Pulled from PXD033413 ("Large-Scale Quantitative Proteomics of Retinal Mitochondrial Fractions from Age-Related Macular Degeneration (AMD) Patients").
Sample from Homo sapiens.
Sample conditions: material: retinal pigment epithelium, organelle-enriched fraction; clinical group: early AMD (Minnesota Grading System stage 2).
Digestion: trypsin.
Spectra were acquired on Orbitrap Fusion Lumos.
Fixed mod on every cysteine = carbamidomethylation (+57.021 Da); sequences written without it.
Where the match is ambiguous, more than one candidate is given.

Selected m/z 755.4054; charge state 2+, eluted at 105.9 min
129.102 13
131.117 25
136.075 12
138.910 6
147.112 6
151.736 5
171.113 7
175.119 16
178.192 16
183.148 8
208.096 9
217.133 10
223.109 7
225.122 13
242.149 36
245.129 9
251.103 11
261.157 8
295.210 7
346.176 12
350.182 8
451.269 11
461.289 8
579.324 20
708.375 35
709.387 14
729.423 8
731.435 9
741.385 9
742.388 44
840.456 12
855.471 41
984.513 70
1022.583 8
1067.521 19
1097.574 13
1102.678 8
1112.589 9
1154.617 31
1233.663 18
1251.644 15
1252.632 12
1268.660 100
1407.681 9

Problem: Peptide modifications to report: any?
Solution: None.

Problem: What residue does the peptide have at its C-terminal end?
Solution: Arginine [R].

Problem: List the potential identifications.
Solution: LQNGLEIYQYLR (99%)

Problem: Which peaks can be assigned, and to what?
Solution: 136.075 imm(Y); 171.113 internal GL; 175.119 y1; 225.122 b2-NH3; 242.149 b2; 451.269 y3; 579.324 y4; 742.388 y5; 855.471 y6; 984.513 y7; 1154.617 y9; 1251.644 y10-NH3; 1268.660 y10